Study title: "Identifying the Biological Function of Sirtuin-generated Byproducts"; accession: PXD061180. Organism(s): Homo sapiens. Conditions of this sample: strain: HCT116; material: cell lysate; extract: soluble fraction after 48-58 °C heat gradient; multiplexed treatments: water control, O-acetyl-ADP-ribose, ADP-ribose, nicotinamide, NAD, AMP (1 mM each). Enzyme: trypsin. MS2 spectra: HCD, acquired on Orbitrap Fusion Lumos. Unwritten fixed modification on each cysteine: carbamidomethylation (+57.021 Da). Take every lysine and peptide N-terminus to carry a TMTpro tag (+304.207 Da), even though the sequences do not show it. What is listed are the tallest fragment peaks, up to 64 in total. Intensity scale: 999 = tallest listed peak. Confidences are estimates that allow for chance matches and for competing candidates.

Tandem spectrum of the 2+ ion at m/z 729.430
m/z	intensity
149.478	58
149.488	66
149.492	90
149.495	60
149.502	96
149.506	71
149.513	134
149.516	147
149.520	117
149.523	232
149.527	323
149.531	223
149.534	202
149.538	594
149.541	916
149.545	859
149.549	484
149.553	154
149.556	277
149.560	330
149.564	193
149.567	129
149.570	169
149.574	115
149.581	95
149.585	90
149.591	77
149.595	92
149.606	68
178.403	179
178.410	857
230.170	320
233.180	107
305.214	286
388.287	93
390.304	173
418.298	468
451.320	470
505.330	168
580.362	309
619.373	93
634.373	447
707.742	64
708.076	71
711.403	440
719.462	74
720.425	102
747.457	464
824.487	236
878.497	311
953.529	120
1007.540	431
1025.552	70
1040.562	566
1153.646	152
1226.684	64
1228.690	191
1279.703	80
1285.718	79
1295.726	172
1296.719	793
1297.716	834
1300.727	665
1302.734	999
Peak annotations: 451.320 is y1 +K | 580.362 is y2 +E | 711.403 is y3 +M | 824.487 is y4 +I | 953.529 is y5 +E | 1040.562 is y6 +S | 418.298 is b1 +L | 505.330 is b2 +S | 634.373 is b3 +E | 747.457 is b4 +I | 878.497 is b5 +M | 1007.540 is b6 +E | 390.304 is a1 | 719.462 is a4 | 720.425 is prec-H2O++ | 305.214 is tag ion
Likeliest peptide: LSEIMEK
ID confidence: firm
Molecular formula: C52[13C]14H114N10[15N]4O19S
Calculated monoisotopic mass: 1456.8456 Da
Matched intensity: 29%
Taxon: Homo sapiens
Measured neutral mass: 1456.845 Da